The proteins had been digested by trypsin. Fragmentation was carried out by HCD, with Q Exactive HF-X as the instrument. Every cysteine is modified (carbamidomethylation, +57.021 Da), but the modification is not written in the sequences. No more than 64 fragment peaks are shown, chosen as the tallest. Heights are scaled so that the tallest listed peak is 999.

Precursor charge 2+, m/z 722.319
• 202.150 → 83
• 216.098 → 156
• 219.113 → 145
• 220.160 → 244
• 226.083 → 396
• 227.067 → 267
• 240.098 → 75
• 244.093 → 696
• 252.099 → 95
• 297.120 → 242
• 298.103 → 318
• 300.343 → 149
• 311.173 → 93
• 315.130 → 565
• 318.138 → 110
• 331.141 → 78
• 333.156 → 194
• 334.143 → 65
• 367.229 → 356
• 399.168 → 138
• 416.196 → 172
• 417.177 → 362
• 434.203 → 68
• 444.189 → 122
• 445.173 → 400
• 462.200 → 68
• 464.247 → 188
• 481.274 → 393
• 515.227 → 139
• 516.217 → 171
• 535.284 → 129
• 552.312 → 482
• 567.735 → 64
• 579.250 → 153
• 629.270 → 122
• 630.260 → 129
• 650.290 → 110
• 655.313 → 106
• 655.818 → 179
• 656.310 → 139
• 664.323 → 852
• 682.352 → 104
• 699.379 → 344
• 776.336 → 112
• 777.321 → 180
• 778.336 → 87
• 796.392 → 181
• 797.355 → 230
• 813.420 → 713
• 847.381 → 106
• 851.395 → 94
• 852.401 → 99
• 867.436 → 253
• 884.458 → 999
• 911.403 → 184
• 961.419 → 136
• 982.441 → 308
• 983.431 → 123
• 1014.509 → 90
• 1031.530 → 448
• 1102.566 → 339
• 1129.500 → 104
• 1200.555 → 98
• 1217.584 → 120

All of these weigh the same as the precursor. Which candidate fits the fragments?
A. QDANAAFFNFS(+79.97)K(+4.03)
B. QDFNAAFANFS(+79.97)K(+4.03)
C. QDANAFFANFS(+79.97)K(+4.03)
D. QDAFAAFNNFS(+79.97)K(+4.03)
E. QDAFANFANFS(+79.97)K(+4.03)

E, that is, QDAFANFANFS(+79.97)K(+4.03).

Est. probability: 99%
Annotation: a2 at 216.098 | int(AF) at 219.113 | y2-H3PO4 at 220.160 | b2-H2O at 226.083 | b2-NH3 at 227.067 | b2 at 244.093 | b3-H2O at 297.120 | b3-NH3 at 298.103 | b3 at 315.130 | y2 at 318.138 | int(FAN) at 333.156 | int(DAF) at 334.143 | y3-H3PO4 at 367.229 | a4 at 434.203 | b4-H2O at 444.189 | b4-NH3 at 445.173 | b4 at 462.200 | y4-H3PO4 at 481.274 | b5-H2O at 515.227 | b5-NH3 at 516.217 | y5-H3PO4 at 552.312 | y4 at 579.250 | b6-H2O at 629.270 | b6-NH3 at 630.260 | y5 at 650.290 | y6-H3PO4 at 699.379 | b7-H2O at 776.336 | b7-NH3 at 777.321 | y6 at 797.355 | y7-H3PO4 at 813.420 | b8-H2O at 847.381 | y8-H3PO4 at 884.458 | y7 at 911.403 | b9-H2O at 961.419 | y8 at 982.441 | y9-H3PO4 at 1031.530 | y10-H3PO4 at 1102.566 | y9 at 1129.500 | y10 at 1200.555 | y11-H3PO4 at 1217.584